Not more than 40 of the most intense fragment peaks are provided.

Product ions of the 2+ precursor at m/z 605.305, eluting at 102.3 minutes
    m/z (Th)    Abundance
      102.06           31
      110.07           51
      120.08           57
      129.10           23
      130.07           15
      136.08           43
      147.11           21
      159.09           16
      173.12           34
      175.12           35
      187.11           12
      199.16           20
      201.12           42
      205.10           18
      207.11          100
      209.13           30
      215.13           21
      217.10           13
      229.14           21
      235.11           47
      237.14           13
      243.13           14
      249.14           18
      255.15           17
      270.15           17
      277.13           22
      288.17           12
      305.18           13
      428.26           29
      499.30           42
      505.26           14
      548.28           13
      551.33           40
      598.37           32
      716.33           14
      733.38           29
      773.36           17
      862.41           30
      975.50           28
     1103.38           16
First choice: SFLEEVAEASK - 0.99
Modified residues: none
Explained intensity: 38%
Bond coverage: 6 of 10
From protein: Nesprin-3 (SYNE3, A0A8V0Z625)
Location: 526-536
Neutral mass: 1208.595 Da
Order taken from the database: S1-F2, E5-V6, A7-E8, A9-S10
Identified fragments:
ion	m/z
E immonium	102.06
F immonium	120.08
y1-H2O	129.10
y1	147.11
a2	207.11
b2-H2O	217.10
b2	235.11
y3	305.18
y5	505.26
y7	733.38
y8	862.41
y9	975.50

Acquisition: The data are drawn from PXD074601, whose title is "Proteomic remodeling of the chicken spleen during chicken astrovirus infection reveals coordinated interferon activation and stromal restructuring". Species of origin: Gallus gallus. Sample details: strain: specific-pathogen-free White Leghorn; material: spleen; time: 4 days post-infection. The digest was prepared with trypsin. Spectra from Q Exactive.